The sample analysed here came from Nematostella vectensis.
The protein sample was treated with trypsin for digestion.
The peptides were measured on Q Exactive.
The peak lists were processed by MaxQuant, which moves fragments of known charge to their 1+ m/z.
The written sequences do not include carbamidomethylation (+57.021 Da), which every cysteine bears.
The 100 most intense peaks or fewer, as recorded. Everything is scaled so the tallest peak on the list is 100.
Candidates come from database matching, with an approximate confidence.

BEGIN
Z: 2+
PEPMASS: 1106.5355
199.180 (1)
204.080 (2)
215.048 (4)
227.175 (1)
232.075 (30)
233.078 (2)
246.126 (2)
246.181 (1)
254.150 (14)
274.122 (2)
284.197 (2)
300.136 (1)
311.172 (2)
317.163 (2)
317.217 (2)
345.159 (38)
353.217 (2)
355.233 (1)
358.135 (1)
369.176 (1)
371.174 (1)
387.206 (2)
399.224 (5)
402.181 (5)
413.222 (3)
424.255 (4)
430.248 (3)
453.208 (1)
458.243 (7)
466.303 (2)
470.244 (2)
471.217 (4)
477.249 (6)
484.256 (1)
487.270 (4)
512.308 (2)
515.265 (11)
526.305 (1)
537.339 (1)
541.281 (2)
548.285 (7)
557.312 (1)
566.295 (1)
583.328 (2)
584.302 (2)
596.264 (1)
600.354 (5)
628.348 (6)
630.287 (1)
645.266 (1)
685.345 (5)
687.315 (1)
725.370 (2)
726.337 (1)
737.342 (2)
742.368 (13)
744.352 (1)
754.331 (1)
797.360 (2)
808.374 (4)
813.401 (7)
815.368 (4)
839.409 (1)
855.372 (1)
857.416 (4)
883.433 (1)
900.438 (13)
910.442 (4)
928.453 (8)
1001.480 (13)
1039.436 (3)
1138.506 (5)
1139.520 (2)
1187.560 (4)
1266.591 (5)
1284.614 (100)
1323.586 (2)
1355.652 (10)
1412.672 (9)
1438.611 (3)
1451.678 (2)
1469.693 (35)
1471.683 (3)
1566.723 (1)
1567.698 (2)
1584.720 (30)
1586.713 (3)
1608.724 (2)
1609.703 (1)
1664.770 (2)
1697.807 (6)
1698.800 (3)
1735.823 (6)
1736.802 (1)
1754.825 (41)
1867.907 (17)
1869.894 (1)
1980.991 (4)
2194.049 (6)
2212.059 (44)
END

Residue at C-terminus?
Lysine, i.e. K.

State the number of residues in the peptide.
It has 22 residues.

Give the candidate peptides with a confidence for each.
ACIIGLDGGAPWTSAGHACAVK (confident)

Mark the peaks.
y12 at 1284.614; p at 2212.059; y18 at 1754.825; b3 at 345.159; y15 at 1469.693; b2 at 232.075; y16 at 1584.720; y19 at 1867.907; y9 at 900.438; y7 at 742.368; y10 at 1001.480; b5 at 515.265; y13 at 1355.652; y14 at 1412.672; b10 at 928.453; y8 at 813.401; y5 at 548.285; b4 at 458.243; y4 at 477.249; y17 at 1697.807; b18 at 1735.823; b6 at 628.348; y6 at 685.345; internal-IGLD at 399.224; a6 at 600.354; internal-ACAV at 402.181; y20 at 1980.991; b10-18 at 910.442; b9 at 857.416; a5 at 487.270; y11 at 1187.560; y17 isotope at 1698.800; a4 at 430.248; y15-18 at 1451.678; internal-CI at 274.122; y3 at 317.217; b17 at 1664.770; b2 isotope at 233.078; b7-18 at 725.370; a2 at 204.080; a3 at 317.163; internal-CI-28 at 246.126; y16-17 at 1567.698; internal-IIG at 284.197; internal-CII at 387.206; y18-18 at 1736.802; b9-18 at 839.409; y16-18 at 1566.723; y2 at 246.181; internal-II-28 at 199.180; internal-II at 227.175

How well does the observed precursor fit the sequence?
Expected m/z 1106.5355; deviation 0.0 ppm.

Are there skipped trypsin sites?
None present.

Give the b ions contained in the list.
b2, b3, b4, b5, b6, b9, b10, b17 and b18.

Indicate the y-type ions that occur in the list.
y2, y3, y4, y5, y6, y7, y8, y9, y10, y11, y12, y13, y14, y15, y16, y17, y18, y19 and y20.